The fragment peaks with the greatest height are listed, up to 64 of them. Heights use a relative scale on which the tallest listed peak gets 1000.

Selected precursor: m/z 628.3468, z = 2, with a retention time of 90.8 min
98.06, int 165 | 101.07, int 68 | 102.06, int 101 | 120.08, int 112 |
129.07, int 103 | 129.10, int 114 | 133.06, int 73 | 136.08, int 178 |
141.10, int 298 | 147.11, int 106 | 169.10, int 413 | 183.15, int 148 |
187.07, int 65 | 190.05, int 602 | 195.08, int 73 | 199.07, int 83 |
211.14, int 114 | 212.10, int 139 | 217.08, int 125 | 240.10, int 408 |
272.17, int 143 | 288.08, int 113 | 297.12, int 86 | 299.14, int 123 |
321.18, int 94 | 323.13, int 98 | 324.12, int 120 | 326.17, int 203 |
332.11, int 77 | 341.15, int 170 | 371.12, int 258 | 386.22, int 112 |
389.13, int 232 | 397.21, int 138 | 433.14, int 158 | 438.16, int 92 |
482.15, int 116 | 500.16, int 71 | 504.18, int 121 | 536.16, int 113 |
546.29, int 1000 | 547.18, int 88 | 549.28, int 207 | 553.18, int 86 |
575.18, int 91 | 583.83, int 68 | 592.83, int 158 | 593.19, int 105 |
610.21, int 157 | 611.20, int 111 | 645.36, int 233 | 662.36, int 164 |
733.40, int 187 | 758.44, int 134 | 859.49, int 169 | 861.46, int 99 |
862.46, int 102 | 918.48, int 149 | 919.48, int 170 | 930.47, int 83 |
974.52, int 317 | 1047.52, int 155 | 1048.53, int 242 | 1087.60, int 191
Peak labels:
mz,ion
101.07,Q immonium
129.10,y1-H2O+
141.10,a2+
147.11,y1+
169.10,b2+
321.18,y3+
326.17,PLD internal
397.21,b4+
546.29,y5+
583.83,y11-H2O++
592.83,y11++
645.36,y6+
758.44,y7+
859.49,y8+
974.52,y9+
1087.60,y10+
Assignment: APLDTLVPQSSK, probability 0.99
Formula: C55H94N14O19
Share of listed intensity explained: 35%
Cleavages seen: 9 of 11
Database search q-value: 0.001
Precursor neutral mass: 1254.679 Da
Stretches of unproven order: P8-Q9

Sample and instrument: Source species: Arabidopsis thaliana. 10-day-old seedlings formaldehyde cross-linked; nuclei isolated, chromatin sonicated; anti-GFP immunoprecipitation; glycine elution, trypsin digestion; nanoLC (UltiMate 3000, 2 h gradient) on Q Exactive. The sample: material: seedling nuclei; time: 10 days old; genotype: DEK3-GFP wild type; treatment: GFP immunoprecipitation; extract: anti-GFP pull-down of cross-linked nuclear extract. Protease: trypsin. Data were collected with HCD fragmentation on Q Exactive.